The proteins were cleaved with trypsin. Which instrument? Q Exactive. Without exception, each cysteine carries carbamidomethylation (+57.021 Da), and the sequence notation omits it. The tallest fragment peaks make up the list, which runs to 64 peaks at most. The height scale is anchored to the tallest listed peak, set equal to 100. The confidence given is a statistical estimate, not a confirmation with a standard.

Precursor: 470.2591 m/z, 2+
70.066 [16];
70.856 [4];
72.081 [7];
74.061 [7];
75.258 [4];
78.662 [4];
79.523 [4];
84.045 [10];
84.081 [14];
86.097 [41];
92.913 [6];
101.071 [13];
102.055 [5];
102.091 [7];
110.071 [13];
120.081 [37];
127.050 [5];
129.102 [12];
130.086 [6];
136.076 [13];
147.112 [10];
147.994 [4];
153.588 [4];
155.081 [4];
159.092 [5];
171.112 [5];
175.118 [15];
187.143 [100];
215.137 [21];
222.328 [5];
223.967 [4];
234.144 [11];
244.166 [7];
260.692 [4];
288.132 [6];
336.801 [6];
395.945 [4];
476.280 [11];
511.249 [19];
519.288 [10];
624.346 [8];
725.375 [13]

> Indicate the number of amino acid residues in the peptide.
The peptide has 9 residues.

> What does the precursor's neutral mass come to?
A neutral mass of 938.504 Da follows from (m/z − 1.00728) × 2.

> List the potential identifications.
TITIGGYSK
ID confidence: confident

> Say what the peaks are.
74.06 = a1, 84.08 = imm K-17, 86.10 = imm L/I, 129.10 = y1-18, 130.09 = y1-17, 136.08 = imm Y, 147.11 = y1, 171.11 = int. IG, 187.14 = a2, 215.14 = b2, 234.14 = y2, 511.25 = y5, 725.38 = y7